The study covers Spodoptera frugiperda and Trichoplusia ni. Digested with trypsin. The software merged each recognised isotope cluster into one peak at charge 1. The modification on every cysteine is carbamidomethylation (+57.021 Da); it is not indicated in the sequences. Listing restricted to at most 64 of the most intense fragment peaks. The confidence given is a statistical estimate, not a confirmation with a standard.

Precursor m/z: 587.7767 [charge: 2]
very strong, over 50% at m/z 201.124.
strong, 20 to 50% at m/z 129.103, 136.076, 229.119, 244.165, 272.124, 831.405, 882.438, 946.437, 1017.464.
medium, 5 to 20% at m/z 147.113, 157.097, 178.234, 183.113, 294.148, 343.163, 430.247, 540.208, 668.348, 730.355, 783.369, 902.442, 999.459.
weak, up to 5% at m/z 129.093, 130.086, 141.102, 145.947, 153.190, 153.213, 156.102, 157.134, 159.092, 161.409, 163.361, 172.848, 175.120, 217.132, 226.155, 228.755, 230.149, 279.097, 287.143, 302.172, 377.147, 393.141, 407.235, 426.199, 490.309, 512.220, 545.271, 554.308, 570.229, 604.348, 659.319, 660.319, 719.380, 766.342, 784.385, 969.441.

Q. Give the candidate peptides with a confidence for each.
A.
1) DIYDNFIM[+15.9949]K, almost certain, 99%

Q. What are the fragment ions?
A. 201.124: a2 | 946.437: y7 | 129.103: y1-H2O | 882.438: y7-CH4SO | 136.076: immonium Y | 229.119: b2 | 294.148: y2 | 783.369: y6 | 668.348: y5 | 147.113: y1 | 540.208: internal-YDNF | 407.235: y3 | 554.308: y4 | 604.348: y5-CH4SO | 377.147: internal-DNF | 393.141: internal-YDN | 230.149: y2-CH4SO | 766.342: y6-NH3 | 130.086: y1-NH3 | 279.097: internal-YD

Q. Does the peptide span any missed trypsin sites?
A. None.

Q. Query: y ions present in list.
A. y1, y2, y3, y4, y5, y6 and y7.

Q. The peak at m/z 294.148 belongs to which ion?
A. The peak at m/z 294.148 is assigned to y2, which represents the last 2 residues (MK), charge 1+.

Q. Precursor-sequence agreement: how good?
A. Calc. m/z 587.7761, error +1.1 ppm.